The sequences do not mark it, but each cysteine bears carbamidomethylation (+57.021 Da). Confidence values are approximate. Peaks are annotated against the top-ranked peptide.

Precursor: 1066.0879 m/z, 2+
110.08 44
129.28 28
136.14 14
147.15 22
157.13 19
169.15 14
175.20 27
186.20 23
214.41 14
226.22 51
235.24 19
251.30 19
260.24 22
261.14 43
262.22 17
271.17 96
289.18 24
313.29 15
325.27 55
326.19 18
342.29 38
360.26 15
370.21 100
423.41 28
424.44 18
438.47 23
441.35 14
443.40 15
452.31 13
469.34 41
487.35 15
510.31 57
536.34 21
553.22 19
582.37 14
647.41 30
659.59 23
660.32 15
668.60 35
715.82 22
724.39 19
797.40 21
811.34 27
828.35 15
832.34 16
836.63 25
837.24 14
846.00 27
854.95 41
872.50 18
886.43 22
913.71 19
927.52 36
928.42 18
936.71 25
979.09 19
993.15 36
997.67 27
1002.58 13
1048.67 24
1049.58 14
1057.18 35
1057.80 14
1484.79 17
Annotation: b(4) at 370.21 | b(3) at 271.17 | y(4) at 510.31 | immonium H at 110.08 | b(5) at 469.34 | b(17)²⁺ at 854.95 | a(4) at 342.29 | b(19)²⁺ at 993.15 | precursor-H2O²⁺ at 1057.18 | y(5) at 647.41 | a(2) or y(1)-H2O at 129.28 | y(3) at 423.41 | b(10) at 997.67 | b(18)²⁺ at 936.71 | y(2) at 260.24 | y(1) at 147.15 | b(2) at 157.13 | y(18)-H2O²⁺ at 979.09 | b(15) at 1484.79 | a(5) at 441.35 | immonium Y at 136.14 | b(6) at 582.37 | b(5)-NH3 at 452.31
Suggested sequence: GVNVVLTTGRPYAGVHSYLK (prob. 99%)
Molecular formula: C97H155N27O27
Explained intensity: 46%
Precursor neutral mass: 2130.161 Da

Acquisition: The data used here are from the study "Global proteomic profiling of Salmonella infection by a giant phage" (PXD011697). Sample conditions: organism: Salmonella enterica serovar Typhimurium; material: cells; medium: M9CA medium with glucose. The protease here was trypsin. For these measurements the instrument was Orbitrap Fusion Lumos. Fragment tolerance: 0.5 m/z.